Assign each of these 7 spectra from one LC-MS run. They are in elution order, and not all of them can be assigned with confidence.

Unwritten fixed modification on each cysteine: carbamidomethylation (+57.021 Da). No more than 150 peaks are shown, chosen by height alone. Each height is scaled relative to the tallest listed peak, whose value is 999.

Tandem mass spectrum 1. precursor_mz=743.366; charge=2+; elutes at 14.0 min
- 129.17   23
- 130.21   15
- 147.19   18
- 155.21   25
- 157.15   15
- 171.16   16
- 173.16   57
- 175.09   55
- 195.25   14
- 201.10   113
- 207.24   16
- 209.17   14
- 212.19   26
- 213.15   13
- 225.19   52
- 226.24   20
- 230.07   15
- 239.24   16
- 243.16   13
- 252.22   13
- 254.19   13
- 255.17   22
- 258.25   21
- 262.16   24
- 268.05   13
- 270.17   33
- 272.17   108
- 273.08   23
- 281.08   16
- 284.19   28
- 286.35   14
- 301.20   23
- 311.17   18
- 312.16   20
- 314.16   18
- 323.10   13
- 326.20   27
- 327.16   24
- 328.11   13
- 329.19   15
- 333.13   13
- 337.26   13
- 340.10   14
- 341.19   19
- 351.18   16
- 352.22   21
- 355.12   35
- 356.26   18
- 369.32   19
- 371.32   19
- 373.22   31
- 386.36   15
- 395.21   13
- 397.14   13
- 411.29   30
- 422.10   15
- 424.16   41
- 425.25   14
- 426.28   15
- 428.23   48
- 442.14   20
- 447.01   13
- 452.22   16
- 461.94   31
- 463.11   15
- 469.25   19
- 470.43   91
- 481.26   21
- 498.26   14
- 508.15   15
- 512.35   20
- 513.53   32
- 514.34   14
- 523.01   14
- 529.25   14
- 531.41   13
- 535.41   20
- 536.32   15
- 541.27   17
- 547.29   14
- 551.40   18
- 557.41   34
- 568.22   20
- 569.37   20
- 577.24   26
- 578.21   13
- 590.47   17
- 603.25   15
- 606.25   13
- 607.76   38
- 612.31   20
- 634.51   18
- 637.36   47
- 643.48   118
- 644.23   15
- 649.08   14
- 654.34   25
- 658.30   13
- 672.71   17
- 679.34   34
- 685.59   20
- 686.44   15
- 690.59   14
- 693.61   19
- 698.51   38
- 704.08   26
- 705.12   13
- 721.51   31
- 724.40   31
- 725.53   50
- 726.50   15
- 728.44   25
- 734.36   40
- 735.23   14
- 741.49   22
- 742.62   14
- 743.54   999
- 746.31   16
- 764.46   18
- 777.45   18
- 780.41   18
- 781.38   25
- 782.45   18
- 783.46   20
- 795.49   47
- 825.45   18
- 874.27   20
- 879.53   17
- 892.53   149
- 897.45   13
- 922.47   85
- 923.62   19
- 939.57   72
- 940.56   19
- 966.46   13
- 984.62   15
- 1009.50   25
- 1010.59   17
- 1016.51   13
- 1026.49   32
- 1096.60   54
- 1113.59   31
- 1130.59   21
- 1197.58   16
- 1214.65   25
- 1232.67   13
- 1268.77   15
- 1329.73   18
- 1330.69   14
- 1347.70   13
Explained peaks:
ion	m/z
y(1)-H2O	157.15
a(2)	173.16
y(1)	175.09
b(2)	201.10
y(2)-NH3	255.17
b(3) or y(2)	272.17
b(4)-H2O	355.12
b(4)	373.22
y(3)-NH3	411.29
y(3)	428.23
b(5)-H2O	442.14
y(8)++	470.43
b(6)-H2O	529.25
b(6)	547.29
y(5)-NH3	637.36
y(12)++	643.48
b(7)	644.23
y(5)	654.34
y(6)-NH3	724.40
p-H2O++	734.36
y(7)-NH3	825.45
y(8)-NH3	922.47
y(8)-NH3 iso1	923.62
y(8)	939.57
y(8) iso1	940.56
y(9)-NH3	1009.50
y(9)-NH3 iso1	1010.59
y(9)	1026.49
y(10)-NH3	1096.60
y(10)	1113.59
y(11)	1214.65
Best candidate: AEATSSPTSPERPR (high)

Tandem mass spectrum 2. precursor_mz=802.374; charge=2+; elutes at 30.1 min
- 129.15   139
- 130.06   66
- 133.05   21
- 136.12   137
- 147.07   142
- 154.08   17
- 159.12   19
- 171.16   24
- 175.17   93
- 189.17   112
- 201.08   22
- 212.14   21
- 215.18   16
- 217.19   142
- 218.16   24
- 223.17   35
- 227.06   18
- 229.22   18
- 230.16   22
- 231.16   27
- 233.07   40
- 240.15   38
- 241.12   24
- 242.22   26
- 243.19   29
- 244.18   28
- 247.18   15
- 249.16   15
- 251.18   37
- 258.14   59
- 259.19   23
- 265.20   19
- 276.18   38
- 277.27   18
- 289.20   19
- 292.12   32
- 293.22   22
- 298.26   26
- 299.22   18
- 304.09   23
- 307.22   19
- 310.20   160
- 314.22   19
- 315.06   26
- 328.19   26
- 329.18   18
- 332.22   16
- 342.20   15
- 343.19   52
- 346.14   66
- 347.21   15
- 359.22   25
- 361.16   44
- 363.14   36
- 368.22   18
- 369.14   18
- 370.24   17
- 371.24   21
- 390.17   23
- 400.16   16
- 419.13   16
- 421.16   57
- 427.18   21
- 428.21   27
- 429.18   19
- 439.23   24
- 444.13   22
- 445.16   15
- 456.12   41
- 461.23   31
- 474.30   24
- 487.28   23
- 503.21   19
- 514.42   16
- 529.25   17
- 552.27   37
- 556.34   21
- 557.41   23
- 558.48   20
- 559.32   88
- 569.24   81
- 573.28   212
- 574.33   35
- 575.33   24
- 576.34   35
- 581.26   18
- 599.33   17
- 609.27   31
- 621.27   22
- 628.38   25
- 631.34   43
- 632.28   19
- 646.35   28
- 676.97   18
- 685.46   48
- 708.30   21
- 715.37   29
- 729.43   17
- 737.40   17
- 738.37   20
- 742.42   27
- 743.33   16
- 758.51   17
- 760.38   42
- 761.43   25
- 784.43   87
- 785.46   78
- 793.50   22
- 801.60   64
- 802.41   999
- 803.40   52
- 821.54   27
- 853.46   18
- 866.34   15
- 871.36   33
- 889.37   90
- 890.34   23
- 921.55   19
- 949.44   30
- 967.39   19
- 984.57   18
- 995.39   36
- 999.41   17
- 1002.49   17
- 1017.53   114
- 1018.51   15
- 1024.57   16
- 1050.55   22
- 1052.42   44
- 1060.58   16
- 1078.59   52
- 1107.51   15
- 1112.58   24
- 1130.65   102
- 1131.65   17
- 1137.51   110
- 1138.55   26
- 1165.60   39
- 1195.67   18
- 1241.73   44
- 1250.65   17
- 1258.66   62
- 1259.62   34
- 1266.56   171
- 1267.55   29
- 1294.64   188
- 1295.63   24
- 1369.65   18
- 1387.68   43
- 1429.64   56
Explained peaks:
ion	m/z
y(1)-H2O	129.15
immonium Y	136.12
y(1)	147.07
a(2)	189.17
b(2)	217.19
y(2)	310.20
b(3)-H2O	328.19
b(3)	346.14
y(3)	439.23
b(4)-H2O	456.12
b(4)	474.30
y(4)	552.27
a(5)	559.32
b(5)-H2O	569.24
y(5)	609.27
b(6)	715.37
y(6)	760.38
y(6) iso1	761.43
p-H2O++	793.50
y(7)-H2O	871.36
y(7)	889.37
y(7) iso1	890.34
b(8)	995.39
y(8)	1017.53
y(8) iso1	1018.51
a(9)	1024.57
b(9)	1052.42
y(9)-H2O	1112.58
y(9)	1130.65
y(9) iso1	1131.65
b(10)	1165.60
y(10)	1258.66
y(10) iso1	1259.62
b(11)	1294.64
b(11) iso1	1295.63
y(11)-H2O	1369.65
y(11)	1387.68
Best candidate: SEEQLKEEGIEYK with a sodium ion in place of a proton (+21.982 Da); the site is not settled (fairly high)

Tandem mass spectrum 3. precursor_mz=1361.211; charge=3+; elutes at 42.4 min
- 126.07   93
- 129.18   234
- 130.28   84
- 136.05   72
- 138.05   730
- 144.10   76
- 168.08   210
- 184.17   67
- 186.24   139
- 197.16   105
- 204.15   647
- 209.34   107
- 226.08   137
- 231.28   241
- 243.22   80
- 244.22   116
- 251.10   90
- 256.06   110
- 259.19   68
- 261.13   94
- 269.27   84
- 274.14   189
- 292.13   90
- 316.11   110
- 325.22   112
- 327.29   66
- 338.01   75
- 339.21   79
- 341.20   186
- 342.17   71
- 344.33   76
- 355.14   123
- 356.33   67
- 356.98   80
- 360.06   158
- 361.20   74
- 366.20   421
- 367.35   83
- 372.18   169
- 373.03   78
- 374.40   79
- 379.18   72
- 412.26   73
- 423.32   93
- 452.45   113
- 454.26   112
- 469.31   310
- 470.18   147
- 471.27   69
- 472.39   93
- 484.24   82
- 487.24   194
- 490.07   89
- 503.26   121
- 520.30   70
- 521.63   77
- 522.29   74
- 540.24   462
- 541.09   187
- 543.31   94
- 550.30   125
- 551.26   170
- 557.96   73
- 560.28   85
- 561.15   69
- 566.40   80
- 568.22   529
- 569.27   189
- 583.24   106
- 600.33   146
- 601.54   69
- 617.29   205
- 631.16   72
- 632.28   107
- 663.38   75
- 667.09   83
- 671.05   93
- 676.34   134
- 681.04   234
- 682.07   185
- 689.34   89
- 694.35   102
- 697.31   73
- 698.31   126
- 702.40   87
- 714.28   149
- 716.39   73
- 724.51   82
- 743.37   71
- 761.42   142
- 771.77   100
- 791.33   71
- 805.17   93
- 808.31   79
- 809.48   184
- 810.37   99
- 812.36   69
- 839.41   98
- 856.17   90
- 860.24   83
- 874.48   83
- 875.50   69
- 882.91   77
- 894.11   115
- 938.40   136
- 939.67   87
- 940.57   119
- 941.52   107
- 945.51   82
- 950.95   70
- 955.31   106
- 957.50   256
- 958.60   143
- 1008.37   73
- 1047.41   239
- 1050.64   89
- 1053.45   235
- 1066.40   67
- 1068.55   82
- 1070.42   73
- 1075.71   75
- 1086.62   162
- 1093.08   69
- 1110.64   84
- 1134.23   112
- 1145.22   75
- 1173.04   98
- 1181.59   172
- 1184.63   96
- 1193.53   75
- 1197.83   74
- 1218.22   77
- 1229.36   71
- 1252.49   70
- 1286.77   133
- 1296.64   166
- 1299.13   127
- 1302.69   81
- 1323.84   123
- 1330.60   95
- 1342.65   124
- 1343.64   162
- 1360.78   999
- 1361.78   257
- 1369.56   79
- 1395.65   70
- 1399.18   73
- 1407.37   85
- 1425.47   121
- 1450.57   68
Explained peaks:
ion	m/z
y(1)-H2O	129.18
b(2)	231.28
y(2)	261.13
b(3)	360.06
a(5)	540.24
b(5)	568.22
b(5) iso1	569.27
y(5)	617.29
b(7)	809.48
b(7) iso1	810.37
b(8)	938.40
y(9)	957.50
y(9) iso1	958.60
b(9)	1053.45
y(10)	1086.62
b(18)++	1093.08
b(19)++	1173.04
b(10)	1181.59
y(25)++	1450.57
Best candidate: DDEAHLQEDQGEEECFHDCSASFEEEPGADKVENK at M+1 (fairly high)

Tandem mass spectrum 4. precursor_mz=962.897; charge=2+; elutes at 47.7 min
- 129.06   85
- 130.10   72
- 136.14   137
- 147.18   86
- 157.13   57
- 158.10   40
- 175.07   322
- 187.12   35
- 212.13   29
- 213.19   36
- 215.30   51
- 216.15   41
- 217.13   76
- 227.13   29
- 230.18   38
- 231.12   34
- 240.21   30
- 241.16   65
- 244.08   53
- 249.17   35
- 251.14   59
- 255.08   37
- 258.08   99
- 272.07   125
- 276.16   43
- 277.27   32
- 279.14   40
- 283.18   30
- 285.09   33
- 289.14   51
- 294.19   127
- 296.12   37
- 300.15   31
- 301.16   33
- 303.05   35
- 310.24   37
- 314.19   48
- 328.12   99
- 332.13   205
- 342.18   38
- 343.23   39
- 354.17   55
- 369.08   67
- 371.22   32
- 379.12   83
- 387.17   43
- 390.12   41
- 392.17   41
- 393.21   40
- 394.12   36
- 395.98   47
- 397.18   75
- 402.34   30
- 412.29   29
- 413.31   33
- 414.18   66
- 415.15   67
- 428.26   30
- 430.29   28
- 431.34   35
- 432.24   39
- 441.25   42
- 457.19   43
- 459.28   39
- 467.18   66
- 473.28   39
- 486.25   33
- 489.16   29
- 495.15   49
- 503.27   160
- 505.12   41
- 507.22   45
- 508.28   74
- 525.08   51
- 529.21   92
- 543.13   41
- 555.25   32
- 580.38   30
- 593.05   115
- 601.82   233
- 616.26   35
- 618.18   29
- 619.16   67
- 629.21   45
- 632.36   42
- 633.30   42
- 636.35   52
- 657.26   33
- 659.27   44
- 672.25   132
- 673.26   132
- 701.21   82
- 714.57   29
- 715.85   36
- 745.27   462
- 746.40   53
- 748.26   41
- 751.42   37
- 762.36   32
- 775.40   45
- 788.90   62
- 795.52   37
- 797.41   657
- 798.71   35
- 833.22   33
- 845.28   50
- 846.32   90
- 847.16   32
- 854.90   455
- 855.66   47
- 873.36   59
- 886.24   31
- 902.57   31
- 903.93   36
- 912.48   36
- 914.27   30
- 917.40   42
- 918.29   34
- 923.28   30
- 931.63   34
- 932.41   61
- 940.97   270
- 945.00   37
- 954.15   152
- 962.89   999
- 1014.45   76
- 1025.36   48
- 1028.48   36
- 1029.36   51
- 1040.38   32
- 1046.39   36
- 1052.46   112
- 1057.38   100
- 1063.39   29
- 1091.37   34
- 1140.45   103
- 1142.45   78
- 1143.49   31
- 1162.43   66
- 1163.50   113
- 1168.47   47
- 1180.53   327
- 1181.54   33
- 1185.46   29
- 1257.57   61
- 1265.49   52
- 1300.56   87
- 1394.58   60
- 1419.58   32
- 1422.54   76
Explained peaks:
ion	m/z
immonium Y	136.14
y(1)-H2O	157.13
y(1)	175.07
b(2)	217.13
y(2)-NH3	272.07
y(2)	289.14
b(3)	332.13
y(3)	402.34
a(4)	467.18
y(4)-NH3	486.25
b(4)	495.15
y(4)	503.27
y(5)	632.36
b(6)	745.27
b(6) iso1	746.40
y(6)	795.52
y(12)++	797.41
y(13)++	854.90
b(7)	873.36
p-H2O++	954.15
y(8)	1052.46
y(9)-NH3	1163.50
y(9)	1180.53
y(9) iso1	1181.54
a(10)	1265.49
y(10)-NH3	1300.56
b(11)	1422.54
Best candidate: TDDYLDQPCYETINR and a sodium ion in place of a proton (+21.982 Da), position not fixed by the fragments (fairly high)

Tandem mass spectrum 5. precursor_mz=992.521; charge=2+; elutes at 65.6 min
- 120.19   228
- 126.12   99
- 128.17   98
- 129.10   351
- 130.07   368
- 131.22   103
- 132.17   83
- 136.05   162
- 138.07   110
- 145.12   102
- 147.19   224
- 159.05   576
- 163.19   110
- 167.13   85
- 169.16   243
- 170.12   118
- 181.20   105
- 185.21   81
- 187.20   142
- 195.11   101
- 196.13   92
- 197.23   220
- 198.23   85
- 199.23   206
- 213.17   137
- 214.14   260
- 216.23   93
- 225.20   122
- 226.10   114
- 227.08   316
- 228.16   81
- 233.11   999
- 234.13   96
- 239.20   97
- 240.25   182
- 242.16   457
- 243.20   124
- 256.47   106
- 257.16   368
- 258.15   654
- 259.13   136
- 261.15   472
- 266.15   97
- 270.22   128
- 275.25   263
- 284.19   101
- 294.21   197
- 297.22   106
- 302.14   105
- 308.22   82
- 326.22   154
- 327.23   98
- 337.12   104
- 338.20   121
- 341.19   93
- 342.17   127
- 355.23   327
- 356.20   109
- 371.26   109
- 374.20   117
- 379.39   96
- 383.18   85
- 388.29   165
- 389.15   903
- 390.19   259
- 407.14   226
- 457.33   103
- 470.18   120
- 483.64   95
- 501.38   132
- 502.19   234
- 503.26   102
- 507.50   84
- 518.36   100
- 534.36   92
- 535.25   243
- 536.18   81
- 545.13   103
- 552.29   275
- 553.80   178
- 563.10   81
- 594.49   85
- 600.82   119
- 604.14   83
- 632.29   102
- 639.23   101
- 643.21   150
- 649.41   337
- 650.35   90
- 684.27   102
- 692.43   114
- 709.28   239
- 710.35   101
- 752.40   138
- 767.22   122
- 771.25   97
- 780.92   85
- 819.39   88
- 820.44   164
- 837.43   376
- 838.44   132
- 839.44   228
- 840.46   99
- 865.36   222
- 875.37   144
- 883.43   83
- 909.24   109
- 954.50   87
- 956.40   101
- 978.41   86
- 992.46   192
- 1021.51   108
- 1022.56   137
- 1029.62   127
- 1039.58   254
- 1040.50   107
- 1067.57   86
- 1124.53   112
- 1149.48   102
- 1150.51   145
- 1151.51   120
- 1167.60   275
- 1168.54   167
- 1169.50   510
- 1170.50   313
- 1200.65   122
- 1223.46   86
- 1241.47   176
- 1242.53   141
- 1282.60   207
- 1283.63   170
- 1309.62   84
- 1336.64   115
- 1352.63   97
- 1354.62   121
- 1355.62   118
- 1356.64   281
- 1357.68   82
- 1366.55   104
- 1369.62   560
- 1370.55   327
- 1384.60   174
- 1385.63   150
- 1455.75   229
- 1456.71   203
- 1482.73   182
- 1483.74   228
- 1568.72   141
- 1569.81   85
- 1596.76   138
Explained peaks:
ion	m/z
y(1)-H2O	129.10
y(1)-NH3	130.07
y(1)	147.19
a(2)	233.11
y(2)-H2O	257.16
y(2)-NH3	258.15
b(2)	261.15
y(2)	275.25
y(3)-NH3 or b(3)-H2O	371.26
y(3)	388.29
b(3)	389.15
b(3) iso1	390.19
y(4)	501.38
y(9)-H2O	1021.51
y(9)	1039.58
y(9) iso1	1040.50
y(10)-NH3	1150.51
y(10)	1167.60
y(10) iso1	1168.54
b(10)	1169.50
b(10) iso1	1170.50
y(11)	1282.60
y(11) iso1	1283.63
y(12)-NH3	1352.63
y(12)	1369.62
y(12) iso1	1370.55
b(12)	1384.60
b(12) iso1	1385.63
y(13)	1482.73
b(13)	1483.74
b(14)	1596.76
Best candidate: FIQLLSDQSDQSVLIQK plus a sodium ion in place of a proton (+21.982 Da), site not determined (fairly high)

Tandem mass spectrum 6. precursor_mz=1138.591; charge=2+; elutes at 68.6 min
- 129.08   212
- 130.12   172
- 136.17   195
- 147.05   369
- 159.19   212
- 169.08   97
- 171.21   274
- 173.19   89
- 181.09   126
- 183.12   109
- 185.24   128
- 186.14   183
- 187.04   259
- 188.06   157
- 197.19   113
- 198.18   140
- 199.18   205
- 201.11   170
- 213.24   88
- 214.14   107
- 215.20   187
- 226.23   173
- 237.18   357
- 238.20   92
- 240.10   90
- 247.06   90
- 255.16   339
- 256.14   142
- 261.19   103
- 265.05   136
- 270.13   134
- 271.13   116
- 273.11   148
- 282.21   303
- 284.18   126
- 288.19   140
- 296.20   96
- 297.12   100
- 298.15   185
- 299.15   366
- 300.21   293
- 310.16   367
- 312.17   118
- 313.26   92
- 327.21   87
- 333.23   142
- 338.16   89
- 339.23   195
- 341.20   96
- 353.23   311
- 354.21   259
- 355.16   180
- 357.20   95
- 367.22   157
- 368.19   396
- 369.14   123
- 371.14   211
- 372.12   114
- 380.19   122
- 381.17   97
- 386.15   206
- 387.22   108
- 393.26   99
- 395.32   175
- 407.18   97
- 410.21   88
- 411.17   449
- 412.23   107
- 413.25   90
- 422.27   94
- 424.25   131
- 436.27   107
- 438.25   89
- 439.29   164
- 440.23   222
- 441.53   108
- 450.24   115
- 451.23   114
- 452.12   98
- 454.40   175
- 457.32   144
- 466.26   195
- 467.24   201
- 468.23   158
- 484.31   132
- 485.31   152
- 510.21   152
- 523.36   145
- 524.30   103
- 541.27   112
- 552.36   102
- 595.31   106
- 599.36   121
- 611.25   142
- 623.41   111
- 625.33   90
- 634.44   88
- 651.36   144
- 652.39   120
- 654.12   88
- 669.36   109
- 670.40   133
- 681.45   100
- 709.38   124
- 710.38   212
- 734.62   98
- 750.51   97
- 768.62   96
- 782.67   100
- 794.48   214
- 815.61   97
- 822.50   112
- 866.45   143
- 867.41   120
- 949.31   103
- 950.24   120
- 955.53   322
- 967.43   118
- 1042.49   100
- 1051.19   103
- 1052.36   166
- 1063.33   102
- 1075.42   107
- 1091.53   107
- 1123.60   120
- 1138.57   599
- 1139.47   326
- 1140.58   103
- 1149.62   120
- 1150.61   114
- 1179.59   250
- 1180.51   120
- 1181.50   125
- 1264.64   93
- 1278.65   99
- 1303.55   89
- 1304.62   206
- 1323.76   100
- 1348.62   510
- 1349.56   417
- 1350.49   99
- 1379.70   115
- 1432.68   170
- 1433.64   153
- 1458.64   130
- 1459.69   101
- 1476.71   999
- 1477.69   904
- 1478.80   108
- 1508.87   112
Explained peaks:
ion	m/z
y(1)-H2O	129.08
immonium Y	136.17
y(1)	147.05
b(2)	171.21
b(3)-NH3	282.21
b(3)	299.15
y(2)	310.16
b(4)-H2O	368.19
b(4)	386.15
y(3)	411.17
y(3) iso1	412.23
b(5)-H2O	467.24
b(5)	485.31
y(4)	510.21
y(5)	611.25
b(7)-H2O	669.36
b(7)-NH3	670.40
y(10)	1179.59
y(10) iso1	1180.51
y(11)	1278.65
y(12)	1379.70
y(13)	1476.71
y(13) iso1	1477.69
Best candidate: LGQSVTTIPTVGFNVETVTYK and a sodium ion in place of a proton (+21.982 Da), position not fixed by the fragments (fairly high)

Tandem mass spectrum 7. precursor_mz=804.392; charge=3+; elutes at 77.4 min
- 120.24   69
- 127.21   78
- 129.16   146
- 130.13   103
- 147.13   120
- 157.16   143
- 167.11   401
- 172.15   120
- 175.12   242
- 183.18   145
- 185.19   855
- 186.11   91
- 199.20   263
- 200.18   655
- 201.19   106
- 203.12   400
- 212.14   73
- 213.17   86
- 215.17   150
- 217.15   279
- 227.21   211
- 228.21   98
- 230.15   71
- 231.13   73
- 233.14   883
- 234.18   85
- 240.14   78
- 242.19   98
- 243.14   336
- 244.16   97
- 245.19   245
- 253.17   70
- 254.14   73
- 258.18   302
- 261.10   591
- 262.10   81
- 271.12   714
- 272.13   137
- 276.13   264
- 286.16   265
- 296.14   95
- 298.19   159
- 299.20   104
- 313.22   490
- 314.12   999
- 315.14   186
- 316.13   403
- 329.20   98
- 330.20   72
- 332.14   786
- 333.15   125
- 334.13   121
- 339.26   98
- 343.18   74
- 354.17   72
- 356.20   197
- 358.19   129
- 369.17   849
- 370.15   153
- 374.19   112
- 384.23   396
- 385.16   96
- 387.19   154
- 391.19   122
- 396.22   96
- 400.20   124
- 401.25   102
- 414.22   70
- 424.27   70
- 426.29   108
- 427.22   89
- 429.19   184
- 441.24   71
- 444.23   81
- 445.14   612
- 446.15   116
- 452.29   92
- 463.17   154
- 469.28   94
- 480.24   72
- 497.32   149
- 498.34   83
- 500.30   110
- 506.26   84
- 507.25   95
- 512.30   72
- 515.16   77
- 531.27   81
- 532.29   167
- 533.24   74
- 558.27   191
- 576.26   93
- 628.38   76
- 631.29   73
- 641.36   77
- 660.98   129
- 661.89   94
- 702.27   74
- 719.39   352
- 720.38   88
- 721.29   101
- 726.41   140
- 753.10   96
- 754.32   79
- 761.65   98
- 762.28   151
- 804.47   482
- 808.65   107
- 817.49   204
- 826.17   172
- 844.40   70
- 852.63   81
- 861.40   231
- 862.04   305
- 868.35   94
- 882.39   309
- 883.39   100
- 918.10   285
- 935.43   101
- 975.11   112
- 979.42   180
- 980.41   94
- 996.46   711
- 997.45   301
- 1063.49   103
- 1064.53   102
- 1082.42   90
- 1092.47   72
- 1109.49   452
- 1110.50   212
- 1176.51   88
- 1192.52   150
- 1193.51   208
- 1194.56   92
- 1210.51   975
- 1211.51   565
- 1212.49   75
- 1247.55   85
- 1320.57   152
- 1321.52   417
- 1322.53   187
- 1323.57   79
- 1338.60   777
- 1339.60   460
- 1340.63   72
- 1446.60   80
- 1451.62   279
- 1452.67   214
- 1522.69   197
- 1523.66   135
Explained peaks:
ion	m/z
y(1)	147.13
a(2)	233.14
y(2)-H2O	258.18
b(2)	261.10
y(2)	276.13
b(3)-H2O	314.12
b(3)	332.14
y(3)-NH3	374.19
y(3)	391.19
b(4)-H2O	445.14
b(4)-H2O iso1	446.15
b(4)	463.17
b(9)++	480.24
y(4)	506.26
b(5)-H2O	558.27
b(5)	576.26
y(6)-NH3	702.27
y(6)	719.39
y(6) iso1	720.38
y(12)++	726.41
y(14)++	826.17
y(15)++	861.40
y(7)	882.39
y(7) iso1	883.39
y(16)++	918.10
y(8)-NH3	979.42
y(8)-NH3 iso1	980.41
y(8)	996.46
y(8) iso1	997.45
y(9)-NH3	1092.47
y(9)	1109.49
y(9) iso1	1110.50
y(10)	1210.51
y(10) iso1	1211.51
y(11)	1338.60
y(11) iso1	1339.60
y(12)	1451.62
y(12) iso1	1452.67
y(13)	1522.69
y(13) iso1	1523.66
Best candidate: EMAMLIAQALQTINYGRDDEK at M+1 (medium); EMAMLIAQ[+0.9840]ALQTINYGRDDEK (very low)

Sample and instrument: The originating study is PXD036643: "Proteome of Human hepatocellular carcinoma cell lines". The sample was obtained from Homo sapiens. Conditions of this sample: run type: fraction series; strain: HCCLM3; material: cultured cells; health: hepatocellular carcinoma; medium: DMEM with 10% fetal bovine serum; extract: whole-cell lysate tryptic peptides, high-pH reversed-phase fractionated; fraction: 1. Proteins were subjected to digestion with trypsin. The measurements used Q Exactive HF as the mass spectrometer and HCD for fragmentation. Fragment tolerance: 0.5 m/z.